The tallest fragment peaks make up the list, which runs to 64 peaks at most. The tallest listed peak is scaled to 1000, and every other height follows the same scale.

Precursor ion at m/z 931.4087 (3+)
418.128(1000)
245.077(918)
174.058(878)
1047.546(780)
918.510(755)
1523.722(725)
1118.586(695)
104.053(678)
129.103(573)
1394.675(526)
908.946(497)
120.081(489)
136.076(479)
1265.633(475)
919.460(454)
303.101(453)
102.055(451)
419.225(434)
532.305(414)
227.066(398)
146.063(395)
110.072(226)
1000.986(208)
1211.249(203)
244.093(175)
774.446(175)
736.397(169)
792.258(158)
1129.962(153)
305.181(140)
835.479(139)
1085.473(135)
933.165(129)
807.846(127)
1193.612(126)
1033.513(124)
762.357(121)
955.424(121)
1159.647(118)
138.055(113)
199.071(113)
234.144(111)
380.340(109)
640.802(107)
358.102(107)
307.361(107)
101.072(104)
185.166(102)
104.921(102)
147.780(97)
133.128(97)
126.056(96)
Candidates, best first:
* (+42.01)-MEDMNEYSNIEEFAEGSKINASKN [confident]
Modified residues: acetylation on the N-terminus
Elemental formula: C116H178N30O46S2
Intensity explained: 71%
Bonds covered: 13 of 23
Protein's organism: Homo sapiens
Measured neutral mass: 2791.204 Da
Residues whose order the peaks leave open: M4-E6, S8-I10, G16-S17, K18-N20, A21-N24
Marked peaks: 419.225 y4; 774.446 y7; 918.510 y9; 1047.546 y10; 1118.586 y11; 1265.633 y12; 1394.675 y13; 1523.722 y14; 762.357 y14^2; 919.460 y17^2; 1000.986 y18^2; 174.058 b1; 303.101 b2; 418.128 b3; 792.258 b6; 146.063 a1; 227.066 int ED-H2O; 244.093 int NE; 245.077 int ED; 102.055 Imm-E; 104.053 Imm-M; 120.081 Imm-F; 136.076 Imm-Y

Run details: This sample is of Homo sapiens origin. For these spectra the fragmentation method was HCD.